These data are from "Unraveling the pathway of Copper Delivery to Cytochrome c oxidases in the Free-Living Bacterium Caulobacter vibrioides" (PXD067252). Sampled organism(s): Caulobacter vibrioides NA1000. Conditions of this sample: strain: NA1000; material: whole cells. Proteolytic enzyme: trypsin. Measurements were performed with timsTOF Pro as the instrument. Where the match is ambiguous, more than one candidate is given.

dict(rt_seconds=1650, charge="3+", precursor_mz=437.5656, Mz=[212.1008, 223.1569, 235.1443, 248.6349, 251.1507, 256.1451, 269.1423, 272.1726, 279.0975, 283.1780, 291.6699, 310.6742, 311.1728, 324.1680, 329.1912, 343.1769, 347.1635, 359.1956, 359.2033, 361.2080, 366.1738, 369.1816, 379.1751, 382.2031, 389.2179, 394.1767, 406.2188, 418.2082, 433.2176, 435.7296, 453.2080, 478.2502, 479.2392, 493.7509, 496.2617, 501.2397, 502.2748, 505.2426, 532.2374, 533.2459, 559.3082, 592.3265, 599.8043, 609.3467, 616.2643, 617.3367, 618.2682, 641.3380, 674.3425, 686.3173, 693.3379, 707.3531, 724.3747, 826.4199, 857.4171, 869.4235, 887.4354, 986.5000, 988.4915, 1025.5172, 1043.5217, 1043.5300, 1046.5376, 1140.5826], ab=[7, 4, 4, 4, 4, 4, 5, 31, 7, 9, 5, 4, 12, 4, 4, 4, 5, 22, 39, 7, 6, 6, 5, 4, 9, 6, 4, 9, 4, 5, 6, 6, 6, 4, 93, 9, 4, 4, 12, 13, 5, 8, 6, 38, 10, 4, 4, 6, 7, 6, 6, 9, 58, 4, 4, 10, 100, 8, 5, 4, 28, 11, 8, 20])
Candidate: IGPGVYDIHSPR
P(correct): 99%
Formula: C59H91N17O17; Monoisotopic mass: 1309.6779 Da; Error: -2.2 ppm; Bond coverage: 9 of 11; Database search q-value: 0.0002; Measured neutral mass: 1309.675 Da; Peptide ends: one end was not made by the enzyme
Peak identities:
internal-GPG: 212.1008
internal-IH-CO: 223.1569
y4++: 248.6349
internal-IH: 251.1507
y2+: 272.1726
internal-YD: 279.0975
internal-GPGV: 311.1728
y3+: 359.2033
internal-DIHS: 453.2080
y4-H2O+: 478.2502
y4-NH3+: 479.2392
y8++: 493.7509
y4+: 496.2617
internal-PGVYD: 532.2374
y5-NH3+: 592.3265
y5+: 609.3467
y6-NH3+: 707.3531
y6+: 724.3747
y7-H2O+: 869.4235
y7+: 887.4354
y8+: 986.5000
y9-H2O+: 1025.5172
y9+: 1043.5300
y10+: 1140.5826